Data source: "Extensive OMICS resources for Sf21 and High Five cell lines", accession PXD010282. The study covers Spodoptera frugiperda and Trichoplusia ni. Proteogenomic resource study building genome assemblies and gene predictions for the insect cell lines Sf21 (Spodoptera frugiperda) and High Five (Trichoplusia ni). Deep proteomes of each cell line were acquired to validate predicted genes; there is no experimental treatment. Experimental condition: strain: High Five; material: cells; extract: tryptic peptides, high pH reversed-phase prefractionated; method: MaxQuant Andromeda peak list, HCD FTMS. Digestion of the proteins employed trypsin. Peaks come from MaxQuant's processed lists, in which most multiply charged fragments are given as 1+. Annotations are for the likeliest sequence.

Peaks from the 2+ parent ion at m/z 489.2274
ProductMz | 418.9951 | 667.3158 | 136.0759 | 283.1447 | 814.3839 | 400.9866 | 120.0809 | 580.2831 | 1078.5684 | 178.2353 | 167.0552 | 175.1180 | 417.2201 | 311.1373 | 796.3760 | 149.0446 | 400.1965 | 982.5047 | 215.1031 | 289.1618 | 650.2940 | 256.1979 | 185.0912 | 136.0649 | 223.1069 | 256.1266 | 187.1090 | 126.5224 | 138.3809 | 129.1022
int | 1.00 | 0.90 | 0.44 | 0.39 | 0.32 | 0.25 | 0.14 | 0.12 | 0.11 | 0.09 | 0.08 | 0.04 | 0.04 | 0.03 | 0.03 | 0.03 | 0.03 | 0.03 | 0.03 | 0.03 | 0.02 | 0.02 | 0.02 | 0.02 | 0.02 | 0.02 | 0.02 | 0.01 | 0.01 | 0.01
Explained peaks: y1 +R at 175.1180, y2 +N at 289.1618, y3 +Q at 417.2201, y4 +Y at 580.2831, y5 +S at 667.3158, y6 +F at 814.3839, b2 +YF at 311.1373, y3-NH3 at 400.1965, y5-NH3 at 650.2940, y6-H2O at 796.3760, a2 at 283.1447, F immonium at 120.0809, Y immonium at 136.0759
Sequence: YFSYQNR [0.99]
Error: -0.0 ppm
Bonds covered: 6 of 6
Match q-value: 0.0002
Observed mass: 976.440 Da
Order not fixed by the main ion series: none